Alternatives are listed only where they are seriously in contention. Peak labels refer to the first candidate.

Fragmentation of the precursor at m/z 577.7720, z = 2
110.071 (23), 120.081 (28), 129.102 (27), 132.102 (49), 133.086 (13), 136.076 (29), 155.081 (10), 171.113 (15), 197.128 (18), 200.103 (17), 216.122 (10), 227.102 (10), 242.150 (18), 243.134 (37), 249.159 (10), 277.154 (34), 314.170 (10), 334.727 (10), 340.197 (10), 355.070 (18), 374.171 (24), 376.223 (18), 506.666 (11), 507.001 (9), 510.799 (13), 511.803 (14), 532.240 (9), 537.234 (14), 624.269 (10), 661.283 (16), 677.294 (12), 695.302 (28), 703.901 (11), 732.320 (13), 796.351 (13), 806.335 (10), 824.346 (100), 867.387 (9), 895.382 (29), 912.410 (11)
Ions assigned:
120.081 immonium F
132.102 y1
136.076 immonium Y
200.103 int. AQ
242.150 y2-H2O
243.134 y2-NH3
314.170 y3-NH3
374.171 int. PFE
532.240 int. PFESA
537.234 b4
624.269 b5
661.283 int. PFESAE
677.294 b6-H2O
695.302 b6
796.351 a7
806.335 b7-H2O
824.346 b7
867.387 a8
895.382 b8
Peptide call: YPFESAEAQL
Posterior probability: 98%
Molecular formula: C53H75N11O18; Calculated mass: 1153.5292 Da; Precursor mass error: +0.3 ppm; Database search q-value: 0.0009; Protein: Ribonucleoside-diphosphate reductase large subunit (RRM1, P23921); Location: 517-526; Species: Homo sapiens; Precursor neutral mass: 1153.529 Da; Order not shown by the fragments: Y1-E4

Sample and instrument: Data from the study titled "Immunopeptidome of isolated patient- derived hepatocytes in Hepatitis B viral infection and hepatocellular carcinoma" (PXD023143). Organism(s): Homo sapiens. The study maps HLA class I peptides presented by primary hepatocytes isolated from liver tissue of patients with HBV infection and/or hepatocellular carcinoma, to find HBV-derived and tumour-associated antigen peptides for immunotherapy. Hepatocytes from tumour-free and tumour tissues were isolated without perfusion, HLA-I complexes were immunoprecipitated, and the eluted peptides were identified by LC-MS/MS. Conditions of this sample: extract: HLA-I bound peptides (immunoprecipitation). Measurement was carried out with no protease digestion. Precursors were fragmented using HCD; instrument: Orbitrap Fusion Lumos.